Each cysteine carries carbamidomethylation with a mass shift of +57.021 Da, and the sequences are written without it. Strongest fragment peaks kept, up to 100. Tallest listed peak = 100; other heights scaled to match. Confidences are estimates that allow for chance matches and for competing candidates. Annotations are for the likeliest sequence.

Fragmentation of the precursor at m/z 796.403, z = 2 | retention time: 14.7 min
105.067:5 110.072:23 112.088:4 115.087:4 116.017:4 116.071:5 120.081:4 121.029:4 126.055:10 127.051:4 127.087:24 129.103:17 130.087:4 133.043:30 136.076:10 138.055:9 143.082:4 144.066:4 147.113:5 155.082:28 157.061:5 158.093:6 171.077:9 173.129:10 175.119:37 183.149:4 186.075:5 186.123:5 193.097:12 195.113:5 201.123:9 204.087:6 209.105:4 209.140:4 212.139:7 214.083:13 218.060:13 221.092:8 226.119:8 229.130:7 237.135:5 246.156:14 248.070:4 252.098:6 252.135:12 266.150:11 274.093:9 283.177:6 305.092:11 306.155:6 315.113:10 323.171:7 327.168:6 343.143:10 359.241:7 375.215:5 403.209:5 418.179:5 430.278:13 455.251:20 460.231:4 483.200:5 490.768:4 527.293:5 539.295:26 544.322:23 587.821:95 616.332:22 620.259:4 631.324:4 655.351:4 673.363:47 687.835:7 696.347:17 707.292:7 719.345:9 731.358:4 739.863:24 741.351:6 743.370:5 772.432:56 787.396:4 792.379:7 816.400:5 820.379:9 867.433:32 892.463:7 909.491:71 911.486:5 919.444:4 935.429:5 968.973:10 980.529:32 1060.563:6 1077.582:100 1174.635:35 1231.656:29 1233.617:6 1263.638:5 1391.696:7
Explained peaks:
175.119 y1
246.156 y2
359.241 y3
430.278 y4
544.322 y5
673.363 y6
772.432 y7
909.491 y8
455.251 y8(2+)
980.529 y9
490.768 y9(2+)
1077.582 y10
539.295 y10(2+)
1174.635 y11
587.821 y11(2+)
1231.656 y12
616.332 y12(2+)
1391.696 y13
696.347 y13(2+)
739.863 y14(2+)
201.123 b2
418.179 b4
820.379 b8
919.444 b9
460.231 b9(2+)
158.093 y1-NH3
229.130 y2-NH3
527.293 y5-NH3
655.351 y6-H2O
892.463 y8-NH3
1060.563 y10-NH3
687.835 y13-NH3(2+)
343.143 b3-H2O
173.129 a2
792.379 a8
787.396 parent-H2O(2+)
127.087 int(GP-CO)
155.082 int(GP)
195.113 int(PP)
209.105 int(AH)
209.140 int(HV-CO)
218.060 int(CG)
237.135 int(HV)
248.070 int(SC)
252.135 int(GPP)
266.150 int(PPA)
305.092 int(SCG)
306.155 int(PAH)
315.113 int(CGP)
323.171 int(GPPA)
403.209 int(PPAH)
631.324 int(PPAHVE)
110.072 imm. H
112.088 imm. R-NH3
133.043 imm. C(cam)
Best match: ISCGPPAHVENAIAR 0.99
Formula: C67H110N22O21S | Monoisotopic mass: 1590.7937 Da | Measured neutral mass: 1590.791 Da

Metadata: The biological material was derived from Homo sapiens. Proteome profiling of primary human endothelial cells and fibroblasts stimulated with interleukin 1-beta, fractionated into secreted, cytoplasmic and nuclear proteins, to define cell type-specific inflammatory signatures. This dataset holds the secreted proteins (supernatant) of untreated dermal fibroblasts, in three biological replicates, each injected twice. The sample: strain: normal human dermal fibroblasts (primary); material: cell culture supernatant (secreted proteins); treatment: untreated control; method: label-free DDA, Q Exactive. Digestion protease: trypsin. Fragmentation was done with HCD.